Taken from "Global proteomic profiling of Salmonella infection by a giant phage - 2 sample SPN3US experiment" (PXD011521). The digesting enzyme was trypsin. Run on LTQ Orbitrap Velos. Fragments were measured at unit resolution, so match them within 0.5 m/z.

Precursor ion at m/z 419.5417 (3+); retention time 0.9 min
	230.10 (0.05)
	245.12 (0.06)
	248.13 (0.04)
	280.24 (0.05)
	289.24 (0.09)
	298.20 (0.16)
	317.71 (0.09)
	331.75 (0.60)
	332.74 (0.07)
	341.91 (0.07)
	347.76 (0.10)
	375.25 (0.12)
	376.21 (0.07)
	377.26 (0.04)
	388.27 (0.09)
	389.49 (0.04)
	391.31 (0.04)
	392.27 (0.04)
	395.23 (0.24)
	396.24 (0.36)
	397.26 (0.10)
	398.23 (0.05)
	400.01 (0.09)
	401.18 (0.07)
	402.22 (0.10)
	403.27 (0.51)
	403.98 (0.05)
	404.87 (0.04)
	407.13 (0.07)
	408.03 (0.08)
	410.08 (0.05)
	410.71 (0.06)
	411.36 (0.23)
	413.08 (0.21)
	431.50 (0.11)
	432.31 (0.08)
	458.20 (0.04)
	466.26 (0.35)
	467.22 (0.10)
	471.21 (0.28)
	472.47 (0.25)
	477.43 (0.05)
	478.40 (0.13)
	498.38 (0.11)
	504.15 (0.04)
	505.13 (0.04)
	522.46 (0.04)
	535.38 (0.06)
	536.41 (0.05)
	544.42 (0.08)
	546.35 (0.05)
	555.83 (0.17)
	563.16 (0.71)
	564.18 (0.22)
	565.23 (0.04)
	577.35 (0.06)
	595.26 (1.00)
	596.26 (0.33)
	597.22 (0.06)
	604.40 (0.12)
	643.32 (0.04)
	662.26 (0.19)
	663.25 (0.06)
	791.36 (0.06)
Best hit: VNADYVEAFTK - 99%
PTMs: none
Chemical formula: C57H85N13O19
Theoretical neutral mass: 1255.6085 Da
Mass error: -4.1 ppm
Matched intensity: 54%
Bond coverage: 7 of 10
Residues the ladder does not order: V1-D4
Fragment matches:
230.10 → y_2-H2O
248.13 → y_2
289.24 → y_5-H2O(2+)
298.20 → y_5(2+)
331.75 → b_6(2+)
347.76 → y_6(2+)
395.23 → y_3
396.24 → b_7(2+)
400.01 → b_4
466.26 → y_4
467.22 → y_4 13C
555.83 → b_10(2+)
563.16 → b_5
564.18 → b_5 13C
595.26 → y_5
596.26 → y_5 13C
662.26 → b_6
663.25 → b_6 13C
791.36 → b_7